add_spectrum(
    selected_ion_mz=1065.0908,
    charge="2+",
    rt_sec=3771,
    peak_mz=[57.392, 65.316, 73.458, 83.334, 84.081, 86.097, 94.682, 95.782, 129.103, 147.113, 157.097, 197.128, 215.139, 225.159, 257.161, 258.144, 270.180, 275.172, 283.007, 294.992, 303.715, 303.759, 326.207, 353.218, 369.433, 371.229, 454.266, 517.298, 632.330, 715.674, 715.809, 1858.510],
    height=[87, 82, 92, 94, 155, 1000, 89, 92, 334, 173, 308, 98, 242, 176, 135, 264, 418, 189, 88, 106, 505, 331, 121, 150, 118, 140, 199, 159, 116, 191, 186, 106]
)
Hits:
  GVLTTGTEVEIVGLKDEIQK (confidence 90%)
Modified residues: none
Chemical formula: C93H161N23O33
Monoisotopic mass: 2128.1627 Da
Mass error: +2.0 ppm
Intensity explained: 62%
Bonds covered: 7 of 19
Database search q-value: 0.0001
Source protein: Elongation factor Tu (tuf, A0A3F3H228)
Residues: 235-254
Observed mass: 2128.167 Da
Order not fixed by the main ion series: G1-V2, T5-K15, E17-I18
Fragment matches: 84.081 [imm. K-17]; 86.097 [imm. L/I]; 129.103 [a2]; 147.113 [y1]; 157.097 [b2]; 197.128 [int LT-18]; 215.139 [int LT]; 257.161 [y2-18]; 258.144 [y2-17]; 270.180 [b3]; 275.172 [y2]; 353.218 [b4-18]; 371.229 [b4]; 454.266 [b5-18]; 517.298 [y4]; 632.330 [y5]

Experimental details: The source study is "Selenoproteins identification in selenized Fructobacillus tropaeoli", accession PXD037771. Species sampled: Fructobacillus tropaeoli. Protease for the digest: trypsin. Instrument and fragmentation method: Q Exactive HF, HCD.